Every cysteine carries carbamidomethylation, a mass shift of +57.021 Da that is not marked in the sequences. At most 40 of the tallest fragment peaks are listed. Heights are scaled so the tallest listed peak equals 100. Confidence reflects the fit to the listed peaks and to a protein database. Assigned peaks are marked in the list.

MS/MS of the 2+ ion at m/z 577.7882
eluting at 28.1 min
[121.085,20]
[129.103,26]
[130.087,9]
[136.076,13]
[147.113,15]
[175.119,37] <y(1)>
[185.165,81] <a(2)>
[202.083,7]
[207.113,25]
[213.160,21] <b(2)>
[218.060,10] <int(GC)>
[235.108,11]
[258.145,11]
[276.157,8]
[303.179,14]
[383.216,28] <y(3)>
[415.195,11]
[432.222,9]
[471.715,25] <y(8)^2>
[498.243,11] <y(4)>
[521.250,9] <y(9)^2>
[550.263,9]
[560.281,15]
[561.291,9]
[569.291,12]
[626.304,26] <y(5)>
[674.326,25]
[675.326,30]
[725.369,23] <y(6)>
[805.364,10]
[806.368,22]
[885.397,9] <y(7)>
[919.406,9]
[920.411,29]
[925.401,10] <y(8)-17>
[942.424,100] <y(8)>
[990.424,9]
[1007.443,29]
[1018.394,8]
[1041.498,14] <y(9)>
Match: IVGCVQDHAR
ID confidence: 0.90
Modified residues: only the fixed ones
Precursor error: -3.8 ppm
Explained intensity: 50%
Species: Bombyx mori
Neutral mass: 1153.562 Da
Stretches of unproven order: H8-A9
Probably mixed in: FSNMNQEQR, charge 2, m/z 577.26; its peaks: b(2) 235.11, y(2) 303.18, y(3) 432.22, y(4) 560.28, y(5) 674.33, y(6) 805.36, y(7) 919.41

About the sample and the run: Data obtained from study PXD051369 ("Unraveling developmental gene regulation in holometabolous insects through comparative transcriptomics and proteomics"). Organism(s): Bombyx mori. Recorded for this sample: material: whole animal; time: pupa, day 3 post-pupation; stage: pupa. The digesting enzyme was trypsin. Instrument = Orbitrap Exploris 480; fragmentation = HCD.